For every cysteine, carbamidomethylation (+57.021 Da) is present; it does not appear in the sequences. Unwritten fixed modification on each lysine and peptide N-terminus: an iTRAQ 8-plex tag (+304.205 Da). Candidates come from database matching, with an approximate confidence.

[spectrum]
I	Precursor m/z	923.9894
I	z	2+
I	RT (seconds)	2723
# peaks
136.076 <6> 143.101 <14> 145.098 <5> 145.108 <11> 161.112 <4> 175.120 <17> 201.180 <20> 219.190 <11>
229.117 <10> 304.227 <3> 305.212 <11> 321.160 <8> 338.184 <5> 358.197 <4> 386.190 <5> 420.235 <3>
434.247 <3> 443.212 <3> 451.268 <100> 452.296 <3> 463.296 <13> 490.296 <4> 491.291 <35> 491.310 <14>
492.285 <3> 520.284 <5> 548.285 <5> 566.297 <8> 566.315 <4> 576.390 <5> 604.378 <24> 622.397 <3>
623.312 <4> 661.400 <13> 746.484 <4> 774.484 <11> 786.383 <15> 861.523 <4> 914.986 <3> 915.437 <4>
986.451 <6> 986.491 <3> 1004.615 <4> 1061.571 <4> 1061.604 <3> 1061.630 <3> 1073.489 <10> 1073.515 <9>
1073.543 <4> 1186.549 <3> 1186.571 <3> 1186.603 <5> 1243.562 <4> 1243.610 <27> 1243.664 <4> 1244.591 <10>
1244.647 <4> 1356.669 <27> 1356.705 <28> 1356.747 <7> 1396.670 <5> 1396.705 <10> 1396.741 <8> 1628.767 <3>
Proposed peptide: WLGLSAEYGN(deam)LYR (prob. 99%)
Modified residues: deamidation on N10
Molecular formula: C79[13C]7H127N20[15N]O24
Precursor error: +4.0 ppm
Share of listed intensity explained: 63%
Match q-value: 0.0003
Precursor neutral mass: 1845.964 Da
Order not fixed by the main ion series: none
Fragment assignments: {"imm(Y)": 136.076, "y1": 175.120, "internal-N(deam)L": 229.117, "whole tag": 305.212, "y2-NH3": 321.160, "y2": 338.184, "y3-NH3": 434.247, "y3": 451.268, "a1": 463.296, "b1": 491.291, "y4-H2O": 548.285, "y4": 566.297, "a2": 576.390, "b2": 604.378, "y5": 623.312, "b3": 661.400, "b4": 774.484, "y6": 786.383, "b5": 861.523, "precursor-H2O²⁺": 914.986, "y7": 915.437, "y8": 986.451, "b7": 1061.604, "y9": 1073.489, "y10": 1186.571, "y11": 1243.610, "y12": 1356.669, "b10": 1396.705}

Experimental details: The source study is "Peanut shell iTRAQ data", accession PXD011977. Sample source (organism): Arachis hypogaea. Sample conditions: run type: fraction series; material: shell; extract: high-pH reversed-phase peptide fraction; itraq channels: mixed treatment conditions. The proteins underwent trypsin digestion. Instrument for these spectra: TripleTOF 5600.